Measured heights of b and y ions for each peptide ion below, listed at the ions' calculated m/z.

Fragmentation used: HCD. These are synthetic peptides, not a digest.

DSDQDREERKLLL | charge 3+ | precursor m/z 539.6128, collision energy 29
• 132.102 — 45 "y1"
• 203.066 — 29 "b2"
• 245.186 — 16 "y2"
• 318.093 — 5 "b3"
• 321.737 — 6 "y5(2+)"
• 386.258 — 37 "y6(2+)"
• 528.830 — 46 "y8(2+)"
• 561.179 — 5 "b5"
• 566.237 — 3 "b9(2+)"
• 586.343 — 18 "y9(2+)"
• 630.284 — 15 "b10(2+)"
• 650.373 — 40 "y10(2+)"
• 686.826 — 40 "b11(2+)"
• 707.886 — 100 "y11(2+)"
• 743.368 — 96 "b12(2+)"
• 751.402 — 32 "y12(2+)"
• 846.322 — 15 "b7"
• 975.365 — 4 "b8"

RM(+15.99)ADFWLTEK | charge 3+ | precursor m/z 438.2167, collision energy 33
• 147.113 — 66 "y1"
• 245.608 — 3 "b4(2+)"
• 276.155 — 34 "y2"
• 304.144 — 11 "b2"
• 375.181 — 12 "b3"
• 377.203 — 52 "y3"
• 490.208 — 100 "b4"
• 490.287 — 56 "y4"
• 637.276 — 53 "b5"
• 676.366 — 18 "y5"
• 823.356 — 10 "b6"

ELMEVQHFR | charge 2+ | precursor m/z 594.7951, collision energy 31
• 175.119 — 31 "y1"
• 243.134 — 64 "b2"
• 322.187 — 21 "y2"
• 343.690 — 6 "y5(2+)"
• 374.174 — 6 "b3"
• 408.212 — 5 "y6(2+)"
• 459.246 — 37 "y3"
• 473.732 — 35 "y7(2+)"
• 503.217 — 5 "b4"
• 530.274 — 13 "y8(2+)"
• 587.305 — 63 "y4"
• 602.285 — 5 "b5"
• 686.373 — 72 "y5"
• 815.416 — 83 "y6"
• 946.456 — 100 "y7"
• 1059.540 — 10 "y8"

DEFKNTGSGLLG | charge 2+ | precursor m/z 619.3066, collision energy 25
• 189.123 — 49 "y2"
• 245.077 — 17 "b2"
• 302.207 — 2 "y3"
• 359.229 — 1 "y4"
• 392.145 — 3 "b3"
• 396.680 — 1 "b7(2+)"
• 440.196 — 2 "b8(2+)"
• 446.261 — 1 "y5"
• 468.707 — 14 "b9(2+)"
• 497.272 — 2 "y10(2+)"
• 503.282 — 1 "y6"
• 520.240 — 1 "b4"
• 525.249 — 22 "b10(2+)"
• 581.791 — 6 "b11(2+)"
• 604.330 — 1 "y7"
• 634.283 — 3 "b5"
• 718.373 — 1 "y8"
• 735.331 — 4 "b6"
• 792.352 — 2 "b7"
• 846.468 — 6 "y9"
• 879.384 — 3 "b8"
• 936.406 — 64 "b9"
• 993.536 — 9 "y10"
• 1049.490 — 100 "b10"

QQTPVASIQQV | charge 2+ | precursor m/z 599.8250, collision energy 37
• 118.086 — 65 "y1"
• 246.145 — 42 "y2"
• 257.124 — 100 "b2"
• 358.172 — 71 "b3"
• 625.330 — 20 "b6"
• 712.362 — 42 "b7"

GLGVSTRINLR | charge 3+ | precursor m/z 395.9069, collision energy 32
• 171.113 — 6 "b2"
• 175.119 — 7 "y1"
• 228.134 — 2 "b3"
• 288.203 — 1 "y2"
• 327.203 — 1 "b4"
• 336.219 — 1 "y5(2+)"
• 386.743 — 2 "y6(2+)"
• 402.246 — 2 "y3"
• 414.235 — 1 "b5"
• 430.259 — 15 "y7(2+)"
• 479.793 — 7 "y8(2+)"
• 506.301 — 1 "b10(2+)"
• 508.304 — 100 "y9(2+)"
• 515.330 — 3 "y4"
• 564.846 — 1 "y10(2+)"
• 671.383 — 1 "b7"
• 784.468 — 1 "b8"
• 859.511 — 1 "y7"

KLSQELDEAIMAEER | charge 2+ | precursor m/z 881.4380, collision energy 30
• 175.119 — 100 "y1"
• 242.186 — 24 "b2"
• 304.162 — 60 "y2"
• 329.218 — 21 "b3"
• 433.204 — 17 "y3"
• 504.241 — 38 "y4"
• 586.320 — 23 "b5"
• 635.282 — 48 "y5"
• 699.404 — 28 "b6"
• 748.366 — 21 "y6"
• 814.430 — 23 "b7"
• 817.391 — 37 "y14(2+)"
• 819.403 — 39 "y7"
• 948.445 — 51 "y8"
• 1014.510 — 18 "b9"
• 1063.472 — 53 "y9"
• 1176.557 — 49 "y10"
• 1305.599 — 46 "y11"
• 1520.690 — 24 "y13"

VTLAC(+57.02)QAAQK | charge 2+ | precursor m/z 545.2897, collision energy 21
• 147.113 — 2 "y1"
• 201.123 — 8 "b2"
• 275.171 — 1 "y2"
• 346.208 — 2 "y3"
• 385.245 — 3 "b4"
• 445.232 — 11 "y8(2+)"
• 495.755 — 4 "y9(2+)"
• 545.275 — 100 "b5"
• 705.335 — 6 "y6"
• 776.372 — 9 "y7"
• 889.456 — 8 "y8"